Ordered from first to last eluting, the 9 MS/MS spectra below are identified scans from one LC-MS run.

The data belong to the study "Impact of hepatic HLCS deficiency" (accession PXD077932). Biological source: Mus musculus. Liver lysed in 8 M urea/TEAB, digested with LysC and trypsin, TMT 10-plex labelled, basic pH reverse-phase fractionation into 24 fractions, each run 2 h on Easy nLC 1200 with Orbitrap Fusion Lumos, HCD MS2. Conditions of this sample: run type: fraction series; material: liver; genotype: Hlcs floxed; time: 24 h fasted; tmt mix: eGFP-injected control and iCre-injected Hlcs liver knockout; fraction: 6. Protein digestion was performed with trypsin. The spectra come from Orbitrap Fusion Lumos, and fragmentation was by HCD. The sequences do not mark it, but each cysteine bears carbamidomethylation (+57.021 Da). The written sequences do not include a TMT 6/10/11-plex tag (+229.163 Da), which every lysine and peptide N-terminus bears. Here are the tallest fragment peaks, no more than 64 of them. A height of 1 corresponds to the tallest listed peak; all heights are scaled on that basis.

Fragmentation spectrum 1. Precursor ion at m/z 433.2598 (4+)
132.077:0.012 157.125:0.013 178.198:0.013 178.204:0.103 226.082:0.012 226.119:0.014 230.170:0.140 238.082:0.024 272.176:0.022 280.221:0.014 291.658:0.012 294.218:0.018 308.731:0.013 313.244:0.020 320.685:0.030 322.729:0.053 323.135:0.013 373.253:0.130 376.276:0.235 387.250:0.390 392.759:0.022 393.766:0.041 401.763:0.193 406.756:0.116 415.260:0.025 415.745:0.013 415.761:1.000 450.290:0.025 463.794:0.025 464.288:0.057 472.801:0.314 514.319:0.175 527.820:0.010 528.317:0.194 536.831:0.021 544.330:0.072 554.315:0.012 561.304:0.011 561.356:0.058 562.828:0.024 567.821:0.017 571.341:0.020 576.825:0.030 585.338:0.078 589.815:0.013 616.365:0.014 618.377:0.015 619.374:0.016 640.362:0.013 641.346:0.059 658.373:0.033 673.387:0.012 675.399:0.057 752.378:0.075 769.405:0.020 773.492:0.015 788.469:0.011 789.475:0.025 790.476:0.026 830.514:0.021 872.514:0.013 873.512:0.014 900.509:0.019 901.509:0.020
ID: KGEGPQNQGK, probability 0.99
Calculated monoisotopic mass: 1729.0091 Da
Matched intensity: 61%
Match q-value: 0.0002
Protein's organism: Mus musculus
Neutral mass: 1729.010 Da
Interpreted peaks: 226.12 internal-PQ, 230.17 cleaved tag, 294.22 b1²⁺, 322.73 b2²⁺, 376.28 y1, 387.25 b3²⁺, 406.76 b4-H2O²⁺, 415.76 b4²⁺, 464.29 b5²⁺, 528.32 b6²⁺, 544.33 y3-NH3, 561.36 y3, 576.83 b7-NH3²⁺, 585.34 b7²⁺, 640.36 b8-H2O²⁺, 658.37 y4-NH3, 675.40 y4, 773.49 b3, 830.51 b4, 900.51 y6, 901.51 y6 13C

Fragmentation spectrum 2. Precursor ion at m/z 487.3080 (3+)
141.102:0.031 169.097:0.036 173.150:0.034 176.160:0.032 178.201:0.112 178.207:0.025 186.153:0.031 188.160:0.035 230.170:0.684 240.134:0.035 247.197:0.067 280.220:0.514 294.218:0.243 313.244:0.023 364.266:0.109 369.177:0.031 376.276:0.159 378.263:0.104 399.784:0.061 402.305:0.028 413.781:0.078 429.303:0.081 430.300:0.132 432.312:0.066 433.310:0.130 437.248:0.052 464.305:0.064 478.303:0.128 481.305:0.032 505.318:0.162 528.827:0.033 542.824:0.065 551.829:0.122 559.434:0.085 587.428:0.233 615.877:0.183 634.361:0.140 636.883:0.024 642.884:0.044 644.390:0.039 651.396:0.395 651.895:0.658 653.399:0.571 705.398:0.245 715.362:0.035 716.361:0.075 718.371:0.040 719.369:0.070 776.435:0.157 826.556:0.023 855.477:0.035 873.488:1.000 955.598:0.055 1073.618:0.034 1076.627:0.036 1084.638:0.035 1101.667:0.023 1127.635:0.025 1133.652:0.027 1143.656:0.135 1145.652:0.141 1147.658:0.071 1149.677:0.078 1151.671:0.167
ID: KPAAEEK, probability 0.99
Calculated monoisotopic mass: 1458.9015 Da
Matched intensity: 45%
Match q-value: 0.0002
Protein's organism: Mus musculus
Neutral mass: 1458.902 Da
Interpreted peaks: 230.17 cleaved tag, 240.13 internal-PAA, 294.22 b1²⁺, 369.18 internal-PAAE, 376.28 y1, 378.26 b3²⁺, 413.78 b4²⁺, 437.25 y6²⁺, 478.30 b5²⁺, 481.31 prec-H2O³⁺, 505.32 y2, 542.82 b6²⁺, 559.43 a1, 587.43 b1, 634.36 y3, 705.40 y4, 776.44 y5, 826.56 b4, 855.48 y6-H2O, 873.49 y6, 955.60 b5, 1084.64 b6

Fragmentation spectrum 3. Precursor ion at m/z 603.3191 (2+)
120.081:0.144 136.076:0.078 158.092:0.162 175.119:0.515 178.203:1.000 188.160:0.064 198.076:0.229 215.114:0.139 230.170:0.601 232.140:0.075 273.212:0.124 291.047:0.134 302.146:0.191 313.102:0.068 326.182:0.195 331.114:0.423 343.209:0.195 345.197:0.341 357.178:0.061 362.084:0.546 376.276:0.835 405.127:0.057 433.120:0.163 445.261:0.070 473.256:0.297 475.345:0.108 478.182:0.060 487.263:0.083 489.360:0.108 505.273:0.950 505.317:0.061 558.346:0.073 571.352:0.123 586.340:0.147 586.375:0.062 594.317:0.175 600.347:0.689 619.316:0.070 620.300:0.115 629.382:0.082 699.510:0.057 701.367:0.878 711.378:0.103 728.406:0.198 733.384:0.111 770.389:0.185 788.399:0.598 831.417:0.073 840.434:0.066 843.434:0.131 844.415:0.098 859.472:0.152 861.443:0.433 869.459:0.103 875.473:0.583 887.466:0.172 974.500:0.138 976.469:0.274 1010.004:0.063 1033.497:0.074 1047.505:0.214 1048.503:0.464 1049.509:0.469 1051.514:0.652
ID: DQLDSVSGR, probability 0.99
Calculated monoisotopic mass: 1204.6251 Da
Matched intensity: 44%
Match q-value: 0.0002
Protein's organism: Mus musculus
Neutral mass: 1204.624 Da
Interpreted peaks: 158.09 y1-NH3, 175.12 y1, 215.11 y2-NH3, 230.17 cleaved tag, 232.14 y2, 302.15 y3-NH3, 345.20 b1, 357.18 internal-QLD, 445.26 a2, 473.26 b2, 487.26 y5-H2O, 505.27 y5, 558.35 a3, 586.34 b3, 594.32 prec-H2O²⁺, 620.30 y6, 701.37 b4, 733.38 y7, 770.39 b5-H2O, 788.40 b5, 843.43 y8-H2O, 844.42 y8-NH3, 859.47 a6, 861.44 y8, 869.46 b6-H2O, 887.47 b6, 974.50 b7

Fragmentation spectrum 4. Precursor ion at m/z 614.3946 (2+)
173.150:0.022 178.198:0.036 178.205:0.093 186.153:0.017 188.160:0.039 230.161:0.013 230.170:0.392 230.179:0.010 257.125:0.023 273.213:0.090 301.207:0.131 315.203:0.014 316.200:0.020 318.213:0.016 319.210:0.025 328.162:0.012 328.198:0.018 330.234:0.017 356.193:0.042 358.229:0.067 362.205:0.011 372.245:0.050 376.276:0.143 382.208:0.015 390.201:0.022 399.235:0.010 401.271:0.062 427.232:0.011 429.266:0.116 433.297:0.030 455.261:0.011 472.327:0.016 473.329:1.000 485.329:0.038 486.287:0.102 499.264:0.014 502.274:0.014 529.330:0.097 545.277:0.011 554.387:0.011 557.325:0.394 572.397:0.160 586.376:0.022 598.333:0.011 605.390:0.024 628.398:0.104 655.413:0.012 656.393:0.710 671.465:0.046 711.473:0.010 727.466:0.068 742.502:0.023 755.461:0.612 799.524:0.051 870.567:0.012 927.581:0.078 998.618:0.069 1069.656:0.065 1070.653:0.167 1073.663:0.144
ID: AGAGAVVPK, probability 0.99
Calculated monoisotopic mass: 1226.7753 Da
Matched intensity: 80%
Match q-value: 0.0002
Protein's organism: Mus musculus
Neutral mass: 1226.775 Da
Interpreted peaks: 230.17 cleaved tag, 257.13 internal-GAGA, 273.21 a1, 301.21 b1, 330.23 a2, 358.23 b2, 376.28 y1, 401.27 a3, 429.27 b3, 473.33 y2, 486.29 b4, 529.33 a5, 554.39 y3-H2O, 557.33 b5, 572.40 y3, 605.39 prec-H2O²⁺, 628.40 a6, 656.39 b6, 671.47 y4, 727.47 a7, 742.50 y5, 755.46 b7, 799.52 y6, 870.57 y7, 927.58 y8

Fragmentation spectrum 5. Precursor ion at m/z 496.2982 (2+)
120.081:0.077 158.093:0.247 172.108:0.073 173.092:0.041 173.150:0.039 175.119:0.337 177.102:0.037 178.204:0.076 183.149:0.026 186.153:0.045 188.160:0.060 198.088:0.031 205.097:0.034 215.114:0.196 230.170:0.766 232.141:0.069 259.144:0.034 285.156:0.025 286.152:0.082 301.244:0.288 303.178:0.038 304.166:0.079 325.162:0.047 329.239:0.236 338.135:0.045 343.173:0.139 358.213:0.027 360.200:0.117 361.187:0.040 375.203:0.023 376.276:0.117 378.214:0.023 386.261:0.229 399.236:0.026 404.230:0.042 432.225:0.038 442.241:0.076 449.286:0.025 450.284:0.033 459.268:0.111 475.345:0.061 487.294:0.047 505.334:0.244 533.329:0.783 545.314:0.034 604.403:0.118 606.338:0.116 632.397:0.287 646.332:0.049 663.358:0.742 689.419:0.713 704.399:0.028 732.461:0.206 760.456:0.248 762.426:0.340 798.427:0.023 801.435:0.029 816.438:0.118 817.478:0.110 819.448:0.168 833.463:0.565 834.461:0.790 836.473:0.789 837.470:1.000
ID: VGFVGAGR, probability 0.99
Calculated monoisotopic mass: 990.5814 Da
Matched intensity: 59%
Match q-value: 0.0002
Protein's organism: Mus musculus
Neutral mass: 990.582 Da
Interpreted peaks: 120.08 immonium F, 158.09 y1-NH3, 175.12 y1, 177.10 internal-GF-CO, 205.10 internal-GF, 215.11 y2-NH3, 230.17 cleaved tag, 232.14 y2, 285.16 internal-VGAG, 286.15 y3-NH3, 301.24 a1, 303.18 y3, 304.17 internal-GFV, 329.24 b1, 343.17 y4-NH3, 360.20 y4, 361.19 internal-GFVG, 375.20 internal-FVGA, 386.26 b2, 442.24 y5-NH3, 459.27 y5, 487.29 prec-H2O²⁺, 505.33 a3, 533.33 b3, 604.40 a4, 606.34 y6, 632.40 b4, 646.33 y7-NH3, 663.36 y7, 689.42 b5, 732.46 a6, 760.46 b6, 817.48 b7

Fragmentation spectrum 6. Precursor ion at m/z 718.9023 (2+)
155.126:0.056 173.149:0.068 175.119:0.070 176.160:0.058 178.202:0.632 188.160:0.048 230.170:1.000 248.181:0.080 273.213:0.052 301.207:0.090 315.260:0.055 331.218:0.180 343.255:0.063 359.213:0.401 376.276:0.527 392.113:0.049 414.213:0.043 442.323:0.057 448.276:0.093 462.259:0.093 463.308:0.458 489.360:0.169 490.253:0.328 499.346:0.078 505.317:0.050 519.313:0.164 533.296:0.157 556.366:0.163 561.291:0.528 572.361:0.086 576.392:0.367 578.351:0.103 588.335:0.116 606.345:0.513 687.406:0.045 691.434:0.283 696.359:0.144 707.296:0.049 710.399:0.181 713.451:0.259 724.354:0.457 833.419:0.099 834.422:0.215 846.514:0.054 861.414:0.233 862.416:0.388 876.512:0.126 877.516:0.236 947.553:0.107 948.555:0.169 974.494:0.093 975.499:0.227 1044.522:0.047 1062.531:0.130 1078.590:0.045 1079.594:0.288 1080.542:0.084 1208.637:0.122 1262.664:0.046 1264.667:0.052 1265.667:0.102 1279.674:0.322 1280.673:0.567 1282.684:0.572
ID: EMAYHLSK, probability 0.99
Calculated monoisotopic mass: 1435.7899 Da
Matched intensity: 44%
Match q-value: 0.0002
Protein's organism: Mus musculus
Neutral mass: 1435.790 Da
Interpreted peaks: 230.17 cleaved tag, 331.22 a1, 359.21 b1, 376.28 y1, 414.21 internal-YHL, 462.26 a2, 463.31 y2, 490.25 b2, 533.30 a3, 561.29 b3, 576.39 y3, 696.36 a4, 713.45 y4, 724.35 b4, 833.42 a5, 861.41 b5, 876.51 y5, 947.55 y6, 974.49 b6, 1078.59 y7

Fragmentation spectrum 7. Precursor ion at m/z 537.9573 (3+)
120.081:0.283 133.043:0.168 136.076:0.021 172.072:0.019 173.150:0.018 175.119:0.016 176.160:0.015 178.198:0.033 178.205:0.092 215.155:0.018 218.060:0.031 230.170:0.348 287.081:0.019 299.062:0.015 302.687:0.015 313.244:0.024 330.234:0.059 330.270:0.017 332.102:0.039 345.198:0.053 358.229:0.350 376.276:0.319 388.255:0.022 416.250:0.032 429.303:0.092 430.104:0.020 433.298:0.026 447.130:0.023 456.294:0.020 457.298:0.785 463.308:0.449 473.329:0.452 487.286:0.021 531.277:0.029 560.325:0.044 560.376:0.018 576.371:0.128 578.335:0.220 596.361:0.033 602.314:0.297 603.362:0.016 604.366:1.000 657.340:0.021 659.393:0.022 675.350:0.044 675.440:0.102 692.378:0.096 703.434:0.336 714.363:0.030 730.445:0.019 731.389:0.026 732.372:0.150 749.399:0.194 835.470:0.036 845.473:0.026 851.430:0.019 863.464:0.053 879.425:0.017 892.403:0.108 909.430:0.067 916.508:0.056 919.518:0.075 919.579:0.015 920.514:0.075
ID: QVFVCGNDSK, probability 0.99
Calculated monoisotopic mass: 1610.8492 Da
Matched intensity: 76%
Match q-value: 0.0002
Protein's organism: Mus musculus
Neutral mass: 1610.850 Da
Interpreted peaks: 120.08 immonium F, 133.04 immonium C(cam), 172.07 internal-GN, 218.06 internal-CG, 230.17 cleaved tag, 330.23 a1, 332.10 internal-CGN, 358.23 b1, 376.28 y1, 429.30 a2, 447.13 internal-CGND, 457.30 b2, 463.31 y2, 560.33 y3-H2O, 576.37 a3, 578.34 y3, 604.37 b3, 675.35 y4-NH3, 675.44 a4, 692.38 y4, 703.43 b4, 731.39 y5-H2O, 732.37 y5-NH3, 749.40 y5, 835.47 a5, 863.46 b5, 892.40 y6-NH3, 909.43 y6

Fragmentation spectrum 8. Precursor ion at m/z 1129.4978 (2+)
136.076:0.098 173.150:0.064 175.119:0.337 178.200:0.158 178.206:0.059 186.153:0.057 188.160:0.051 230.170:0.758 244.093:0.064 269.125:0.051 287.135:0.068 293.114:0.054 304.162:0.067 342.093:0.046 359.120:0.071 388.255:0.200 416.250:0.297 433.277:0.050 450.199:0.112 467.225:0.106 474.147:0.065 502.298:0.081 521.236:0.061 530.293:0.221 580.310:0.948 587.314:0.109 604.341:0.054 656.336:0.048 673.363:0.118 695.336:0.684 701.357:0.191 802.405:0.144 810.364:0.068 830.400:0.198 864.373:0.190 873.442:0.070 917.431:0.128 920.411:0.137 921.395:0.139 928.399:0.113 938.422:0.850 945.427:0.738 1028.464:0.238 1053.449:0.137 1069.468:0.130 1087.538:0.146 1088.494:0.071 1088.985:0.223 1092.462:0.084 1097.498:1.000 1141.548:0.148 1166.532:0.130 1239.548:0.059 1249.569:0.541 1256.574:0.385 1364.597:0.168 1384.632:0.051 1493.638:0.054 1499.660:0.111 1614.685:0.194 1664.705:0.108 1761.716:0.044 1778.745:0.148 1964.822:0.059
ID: WNGNEDM[+15.9949]IDQDDLYER, probability 0.99
Calculated monoisotopic mass: 2256.9796 Da
Matched intensity: 86%
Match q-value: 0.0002
Protein's organism: Mus musculus
Neutral mass: 2256.981 Da
Interpreted peaks: 136.08 immonium Y, 175.12 y1, 230.17 cleaved tag, 244.09 internal-NE, 287.14 y2-NH3, 293.11 internal-YE, 304.16 y2, 359.12 internal-NED, 388.26 a1, 416.25 b1, 450.20 y3-NH3, 467.23 y3, 474.15 internal-DQDD, 502.30 a2, 530.29 b2, 580.31 y4, 587.31 b3, 673.36 a4, 695.34 y5, 701.36 b4, 802.41 a5, 810.36 y6, 830.40 b5, 917.43 a6, 920.41 y7-H2O, 921.40 y7-NH3, 928.40 b6-NH3, 938.42 y7, 945.43 b6, 1028.46 b7-CH4SO, 1053.45 y8, 1092.46 b7, 1097.50 prec-CH4SO²⁺, 1141.55 b8-CH4SO, 1166.53 y9, 1249.57 y10-CH4SO, 1256.57 b9-CH4SO, 1364.60 y11-CH4SO, 1384.63 b10-CH4SO, 1493.64 y12-CH4SO, 1499.66 b11-CH4SO, 1614.69 b12-CH4SO, 1664.71 y14-CH4SO, 1778.75 y15-CH4SO

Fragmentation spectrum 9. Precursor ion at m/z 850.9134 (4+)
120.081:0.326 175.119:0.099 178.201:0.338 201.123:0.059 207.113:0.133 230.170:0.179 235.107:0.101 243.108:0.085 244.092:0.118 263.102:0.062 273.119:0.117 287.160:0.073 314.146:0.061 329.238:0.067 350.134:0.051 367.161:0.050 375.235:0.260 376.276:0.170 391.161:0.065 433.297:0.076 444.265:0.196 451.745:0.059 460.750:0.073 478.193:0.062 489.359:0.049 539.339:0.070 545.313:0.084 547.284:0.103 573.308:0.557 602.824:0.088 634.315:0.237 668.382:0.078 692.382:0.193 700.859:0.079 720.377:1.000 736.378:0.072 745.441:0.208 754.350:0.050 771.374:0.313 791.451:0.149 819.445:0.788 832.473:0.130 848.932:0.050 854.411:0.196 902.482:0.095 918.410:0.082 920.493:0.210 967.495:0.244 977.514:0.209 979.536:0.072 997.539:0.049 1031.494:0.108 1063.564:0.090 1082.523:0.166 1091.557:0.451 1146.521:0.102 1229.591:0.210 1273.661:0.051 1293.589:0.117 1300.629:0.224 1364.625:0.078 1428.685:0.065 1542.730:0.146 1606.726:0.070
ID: VDEFVTGNLSFDQINQAFDLM[+15.9949]HSGDSIR, probability 0.99
Calculated monoisotopic mass: 3399.6244 Da
Matched intensity: 83%
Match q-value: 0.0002
Protein's organism: Mus musculus
Neutral mass: 3399.624 Da
Interpreted peaks: 120.08 immonium F, 175.12 y1, 201.12 internal-VT, 207.11 internal-SF-CO, 230.17 cleaved tag, 235.11 internal-SF, 243.11 internal-NQ, 244.09 internal-DQ, 263.10 internal-FD, 273.12 internal-TGN, 314.15 internal-NQA, 329.24 b1, 350.13 internal-SFD, 375.24 y3, 391.16 internal-FDQ, 444.27 b2, 478.19 internal-SFDQ, 545.31 a3, 547.28 y5, 573.31 b3, 634.32 y6, 692.38 a4, 720.38 b4, 754.35 y7-NH3, 771.37 y7, 791.45 a5, 819.45 b5, 854.41 y8-CH4SO, 902.48 b6-H2O, 918.41 y8, 920.49 b6, 967.50 y9-CH4SO, 977.51 b7, 1031.49 y9, 1063.56 a8, 1082.52 y10-CH4SO, 1091.56 b8, 1146.52 y10, 1229.59 y11-CH4SO, 1273.66 b10-H2O, 1293.59 y11, 1300.63 y12-CH4SO, 1364.63 y12, 1428.69 y13-CH4SO, 1542.73 y14-CH4SO, 1606.73 y14